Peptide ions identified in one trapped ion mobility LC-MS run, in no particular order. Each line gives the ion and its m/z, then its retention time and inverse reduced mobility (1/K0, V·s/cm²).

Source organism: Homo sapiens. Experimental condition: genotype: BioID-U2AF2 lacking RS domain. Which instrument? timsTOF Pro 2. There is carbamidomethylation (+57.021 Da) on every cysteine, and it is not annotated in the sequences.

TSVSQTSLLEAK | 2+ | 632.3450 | 49.4 min | 0.986
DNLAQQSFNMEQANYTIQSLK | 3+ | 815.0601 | 81.5 min | 1.042
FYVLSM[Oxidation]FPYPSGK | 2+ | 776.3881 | 81.6 min | 1.043
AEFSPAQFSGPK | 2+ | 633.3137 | 56.3 min | 0.954
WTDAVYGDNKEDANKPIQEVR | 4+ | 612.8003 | 49.9 min | 0.939
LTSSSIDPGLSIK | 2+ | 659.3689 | 60.9 min | 1.004
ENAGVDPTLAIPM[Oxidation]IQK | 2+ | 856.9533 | 73.5 min | 1.119
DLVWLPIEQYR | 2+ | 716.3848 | 93.2 min | 0.994
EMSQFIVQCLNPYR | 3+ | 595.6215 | 81.6 min | 0.873
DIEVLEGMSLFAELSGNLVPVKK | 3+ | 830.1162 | 105.5 min | 1.085
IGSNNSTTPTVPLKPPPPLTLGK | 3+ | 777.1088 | 73.2 min | 0.940
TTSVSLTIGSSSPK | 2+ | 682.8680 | 52.4 min | 1.034
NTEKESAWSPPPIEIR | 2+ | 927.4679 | 62.8 min | 1.149
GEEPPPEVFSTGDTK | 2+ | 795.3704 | 54.0 min | 1.057
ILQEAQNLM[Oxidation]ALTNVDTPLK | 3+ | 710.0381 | 81.3 min | 0.975
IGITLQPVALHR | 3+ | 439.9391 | 65.4 min | 0.809
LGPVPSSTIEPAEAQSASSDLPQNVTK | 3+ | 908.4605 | 70.6 min | 1.135
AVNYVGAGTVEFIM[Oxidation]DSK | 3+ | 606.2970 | 72.8 min | 0.921
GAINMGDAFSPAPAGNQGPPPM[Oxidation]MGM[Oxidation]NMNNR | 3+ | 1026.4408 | 71.7 min | 1.037
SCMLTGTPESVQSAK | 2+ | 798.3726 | 48.5 min | 1.066
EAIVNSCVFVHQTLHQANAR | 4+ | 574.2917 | 57.0 min | 0.900
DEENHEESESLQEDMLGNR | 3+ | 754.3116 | 55.7 min | 0.938
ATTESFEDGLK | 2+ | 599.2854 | 47.2 min | 0.930
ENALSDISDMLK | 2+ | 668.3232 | 83.4 min | 0.990
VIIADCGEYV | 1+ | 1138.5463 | 68.5 min | 1.420
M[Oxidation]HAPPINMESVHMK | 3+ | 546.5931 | 44.4 min | 0.894
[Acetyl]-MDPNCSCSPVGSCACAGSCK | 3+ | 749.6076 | 55.3 min | 0.990
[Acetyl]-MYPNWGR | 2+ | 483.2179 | 68.8 min | 0.846
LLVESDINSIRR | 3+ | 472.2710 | 56.1 min | 0.802
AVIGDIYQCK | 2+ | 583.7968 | 53.8 min | 0.927
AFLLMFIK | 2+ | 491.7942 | 92.3 min | 0.857
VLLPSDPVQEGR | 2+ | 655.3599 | 59.1 min | 0.966
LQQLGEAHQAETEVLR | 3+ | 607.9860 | 53.0 min | 0.854
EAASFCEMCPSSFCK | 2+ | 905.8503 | 61.9 min | 1.094
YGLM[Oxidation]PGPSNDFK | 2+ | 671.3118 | 52.6 min | 0.975
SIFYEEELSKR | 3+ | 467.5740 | 54.4 min | 0.793
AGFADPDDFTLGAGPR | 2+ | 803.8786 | 74.4 min | 1.060
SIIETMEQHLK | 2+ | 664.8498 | 66.2 min | 1.016
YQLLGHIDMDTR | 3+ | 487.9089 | 62.2 min | 0.837
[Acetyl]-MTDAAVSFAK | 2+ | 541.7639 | 70.3 min | 0.933
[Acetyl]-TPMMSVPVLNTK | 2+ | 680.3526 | 57.5 min | 0.984
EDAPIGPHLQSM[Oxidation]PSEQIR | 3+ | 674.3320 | 53.2 min | 0.911
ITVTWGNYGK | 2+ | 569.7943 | 58.5 min | 0.907
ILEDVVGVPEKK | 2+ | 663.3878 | 54.6 min | 1.005
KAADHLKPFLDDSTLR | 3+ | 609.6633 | 52.7 min | 0.878
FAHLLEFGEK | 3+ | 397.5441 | 60.7 min | 0.779
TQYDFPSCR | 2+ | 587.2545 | 43.8 min | 0.926
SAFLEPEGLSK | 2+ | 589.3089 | 59.1 min | 0.930
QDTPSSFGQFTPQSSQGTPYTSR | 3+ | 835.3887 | 62.8 min | 0.958
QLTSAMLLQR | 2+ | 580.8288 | 59.8 min | 0.911
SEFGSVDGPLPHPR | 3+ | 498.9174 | 54.8 min | 0.813
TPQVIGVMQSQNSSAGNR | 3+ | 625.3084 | 53.3 min | 0.909
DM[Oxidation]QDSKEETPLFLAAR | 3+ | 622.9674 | 62.5 min | 0.929
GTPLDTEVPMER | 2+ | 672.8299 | 58.2 min | 0.973
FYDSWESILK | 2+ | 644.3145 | 82.6 min | 0.949
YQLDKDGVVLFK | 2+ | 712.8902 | 64.4 min | 1.037
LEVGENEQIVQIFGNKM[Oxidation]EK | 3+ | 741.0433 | 83.5 min | 0.922
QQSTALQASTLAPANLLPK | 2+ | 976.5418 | 79.4 min | 1.197
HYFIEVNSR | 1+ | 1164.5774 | 45.0 min | 1.421
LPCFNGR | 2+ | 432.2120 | 42.8 min | 0.803
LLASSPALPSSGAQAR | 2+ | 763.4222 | 54.6 min | 1.052
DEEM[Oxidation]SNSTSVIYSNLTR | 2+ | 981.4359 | 63.7 min | 1.166
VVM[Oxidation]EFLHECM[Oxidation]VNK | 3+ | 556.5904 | 48.2 min | 0.862